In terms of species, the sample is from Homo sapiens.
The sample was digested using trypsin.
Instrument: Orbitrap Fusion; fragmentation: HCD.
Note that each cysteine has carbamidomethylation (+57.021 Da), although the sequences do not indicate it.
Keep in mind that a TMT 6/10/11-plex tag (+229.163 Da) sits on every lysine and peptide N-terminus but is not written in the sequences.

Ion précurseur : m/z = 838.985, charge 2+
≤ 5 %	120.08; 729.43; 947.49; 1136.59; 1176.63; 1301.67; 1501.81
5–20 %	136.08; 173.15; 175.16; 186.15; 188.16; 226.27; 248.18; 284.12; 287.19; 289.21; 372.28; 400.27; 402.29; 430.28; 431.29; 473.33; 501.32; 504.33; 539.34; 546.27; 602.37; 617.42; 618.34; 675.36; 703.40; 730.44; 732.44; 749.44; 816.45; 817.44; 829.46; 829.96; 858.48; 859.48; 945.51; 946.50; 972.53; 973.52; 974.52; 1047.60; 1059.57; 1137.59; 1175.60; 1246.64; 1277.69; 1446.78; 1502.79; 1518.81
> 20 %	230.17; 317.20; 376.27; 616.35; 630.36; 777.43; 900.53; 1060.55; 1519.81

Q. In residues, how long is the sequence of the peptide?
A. It has 11 residues.

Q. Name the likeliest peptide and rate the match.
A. GLTEFPADLQK
Estimated probability: 0.99

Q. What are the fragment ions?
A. 376.27 [y1+]; 504.33 [y2+]; 617.42 [y3+]; 732.44 [y4+]; 900.53 [y6+]; 1047.60 [y7+]; 1176.63 [y8+]; 1277.69 [y9+]; 287.19 [b1+]; 400.27 [b2+]; 501.32 [b3+]; 630.36 [b4+]; 777.43 [b5+]; 945.51 [b7+]; 1060.55 [b8+]; 372.28 [a2+]; 473.33 [a3+]; 602.37 [a4+]; 749.44 [a5+]; 284.12 [PAD internal]; 120.08 [imm. F]; 230.17 [whole tag]

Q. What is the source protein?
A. Leucine-rich repeat-containing protein 57 (LRRC57, Q8N9N7), residues 25 to 35.

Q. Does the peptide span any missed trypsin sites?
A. No, none.

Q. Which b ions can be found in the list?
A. b1, b2, b3, b4, b5, b7 and b8.

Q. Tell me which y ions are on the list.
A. y1, y2, y3, y4, y6, y7, y8 and y9.